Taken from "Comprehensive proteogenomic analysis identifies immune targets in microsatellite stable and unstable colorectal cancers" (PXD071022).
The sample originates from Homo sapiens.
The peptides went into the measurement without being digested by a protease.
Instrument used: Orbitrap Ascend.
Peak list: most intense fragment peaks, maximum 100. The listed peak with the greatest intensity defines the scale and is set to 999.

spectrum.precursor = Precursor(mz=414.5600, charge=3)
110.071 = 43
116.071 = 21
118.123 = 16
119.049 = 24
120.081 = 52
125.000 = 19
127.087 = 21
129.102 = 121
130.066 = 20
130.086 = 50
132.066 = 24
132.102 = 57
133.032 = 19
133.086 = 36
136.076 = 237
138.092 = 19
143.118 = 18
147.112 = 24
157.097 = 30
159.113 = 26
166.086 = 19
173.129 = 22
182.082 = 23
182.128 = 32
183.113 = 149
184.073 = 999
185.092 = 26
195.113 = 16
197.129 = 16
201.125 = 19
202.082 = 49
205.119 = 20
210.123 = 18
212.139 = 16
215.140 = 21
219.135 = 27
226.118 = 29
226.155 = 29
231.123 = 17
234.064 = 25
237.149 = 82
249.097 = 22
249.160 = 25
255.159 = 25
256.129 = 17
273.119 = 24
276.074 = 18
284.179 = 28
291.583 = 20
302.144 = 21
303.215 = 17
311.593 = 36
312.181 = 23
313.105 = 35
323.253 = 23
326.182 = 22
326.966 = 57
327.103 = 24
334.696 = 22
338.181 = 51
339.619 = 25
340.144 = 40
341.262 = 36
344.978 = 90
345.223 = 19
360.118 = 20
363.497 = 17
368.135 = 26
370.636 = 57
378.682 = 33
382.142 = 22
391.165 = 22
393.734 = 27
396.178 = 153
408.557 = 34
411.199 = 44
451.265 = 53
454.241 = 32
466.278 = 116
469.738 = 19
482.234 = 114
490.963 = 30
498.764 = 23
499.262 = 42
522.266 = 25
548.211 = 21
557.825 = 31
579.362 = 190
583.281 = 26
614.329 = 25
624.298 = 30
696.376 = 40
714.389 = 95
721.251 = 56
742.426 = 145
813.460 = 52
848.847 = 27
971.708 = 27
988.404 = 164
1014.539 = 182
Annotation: 147.112 [y1+], 303.215 [y2+], 466.278 [y3+], 579.362 [y4+], 742.426 [y5+], 813.460 [y6+], 1014.539 [y8+], 129.102 [y1-H2O+], 130.086 [y1-NH3+], 498.764 [y8-H2O++], 499.262 [y8-NH3++], 210.123 [b2-H2O+], 411.199 [b4-H2O+], 482.234 [b5-H2O+], 408.557 [p-H2O+++], 273.119 [internal-SNA], 136.076 [imm. Y]
Likeliest peptide: QVSNAYLYRK
How sure: firm
Alternatives: none
Chemical formula: C56H88N16O16
Error: +1.4 ppm
Matched intensity: 27%
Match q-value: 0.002
Protein's organism: Homo sapiens
Observed mass: 1240.658 Da